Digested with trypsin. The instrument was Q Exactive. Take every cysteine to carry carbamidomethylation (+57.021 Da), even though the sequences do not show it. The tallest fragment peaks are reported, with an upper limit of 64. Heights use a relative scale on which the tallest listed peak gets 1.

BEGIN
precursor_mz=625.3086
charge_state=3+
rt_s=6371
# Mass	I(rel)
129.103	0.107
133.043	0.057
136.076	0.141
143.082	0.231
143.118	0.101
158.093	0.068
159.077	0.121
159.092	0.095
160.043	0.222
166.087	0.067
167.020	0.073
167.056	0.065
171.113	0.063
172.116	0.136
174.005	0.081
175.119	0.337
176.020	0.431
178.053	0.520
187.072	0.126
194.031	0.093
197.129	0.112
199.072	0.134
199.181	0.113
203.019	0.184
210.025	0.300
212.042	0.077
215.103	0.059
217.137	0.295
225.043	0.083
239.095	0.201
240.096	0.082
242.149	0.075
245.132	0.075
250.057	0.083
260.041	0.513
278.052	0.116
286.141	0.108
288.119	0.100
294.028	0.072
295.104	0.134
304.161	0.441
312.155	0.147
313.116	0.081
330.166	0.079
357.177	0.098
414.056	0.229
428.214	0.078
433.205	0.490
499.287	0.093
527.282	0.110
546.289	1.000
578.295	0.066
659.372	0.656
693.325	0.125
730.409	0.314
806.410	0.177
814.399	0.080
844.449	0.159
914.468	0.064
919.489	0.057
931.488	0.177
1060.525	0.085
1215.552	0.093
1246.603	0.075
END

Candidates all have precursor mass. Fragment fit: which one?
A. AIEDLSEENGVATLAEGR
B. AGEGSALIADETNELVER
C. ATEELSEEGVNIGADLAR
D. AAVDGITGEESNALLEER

AAVDGITGEESNALLEER, candidate D.

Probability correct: 99%
Assigned peaks:
143.082: b2
143.118: int AV-CO
158.093: y1-NH3
159.077: int TG
171.113: int AV
175.119: y1
187.072: int GE
215.103: int VD
242.149: b3
286.141: int AVD
288.119: int TGE
304.161: y2
357.177: b4
433.205: y3
499.287: a6
527.282: b6
546.289: y4
659.372: y5
730.409: y6
814.399: b9
844.449: y7
914.468: y8-NH3
931.488: y8
1060.525: y9
1215.552: b13
1246.603: y11
Probable co-eluting peptide: ESLLLDACLSK (2+), giving b3 330.166, y5 578.295, y6 693.325, y7 806.410, y8 919.489